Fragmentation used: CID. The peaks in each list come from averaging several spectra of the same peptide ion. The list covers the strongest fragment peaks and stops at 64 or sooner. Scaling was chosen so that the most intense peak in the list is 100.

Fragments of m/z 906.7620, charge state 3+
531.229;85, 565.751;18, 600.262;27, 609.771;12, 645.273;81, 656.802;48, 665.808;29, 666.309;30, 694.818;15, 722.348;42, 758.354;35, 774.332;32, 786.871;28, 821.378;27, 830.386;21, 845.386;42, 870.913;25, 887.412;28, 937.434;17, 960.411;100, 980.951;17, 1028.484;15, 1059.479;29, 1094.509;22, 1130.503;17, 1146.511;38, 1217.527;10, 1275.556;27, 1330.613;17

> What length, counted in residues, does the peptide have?
The peptide has 24 residues.

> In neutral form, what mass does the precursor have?
A neutral mass of 2717.264 Da follows from (m/z − 1.00728) × 3.

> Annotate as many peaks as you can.
| m/z | ion |
|---|---|
| 960.411 | y8+ |
| 531.229 | y4+ |
| 645.273 | y5+ |
| 656.802 | b12-H2O++ |
| 722.348 | b13++ |
| 845.386 | y7+ |
| 1146.511 | y10+ |
| 758.354 | y6+ |
| 774.332 | b7+ |
| 666.309 | b12++ 13C |
| 1059.479 | y9+ |
| 665.808 | b12++ |
| 786.871 | b14++ |
| 887.412 | b8+ |
| 821.378 | b15-H2O++ |
| 600.262 | b11-H2O++ |
| 1275.556 | y11+ |
| 870.913 | b16-H2O++ |
| 1094.509 | b20++ |
| 830.386 | b15++ |
| 565.751 | b10++ |
| 937.434 | b17++ |
| 1130.503 | b10+ |
| 1330.613 | b12+ |
| 980.951 | b18++ |
| 1028.484 | b19-H2O++ |
| 694.818 | y12++ |
| 1217.527 | b11+ |

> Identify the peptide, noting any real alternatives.
* GHSYSEIINESLIESVDSLNPFMH	confident, 99%

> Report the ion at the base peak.
Ion y8+ is the peak at m/z 960.411: the last 8 residues (DSLNPFMH), charge 1+.

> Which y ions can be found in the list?
y4, y5, y6, y7, y8, y9, y10, y11 and y12.

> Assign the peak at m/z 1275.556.
Ion y11+ is the peak at m/z 1275.556: the last 11 residues (ESVDSLNPFMH), charge 1+.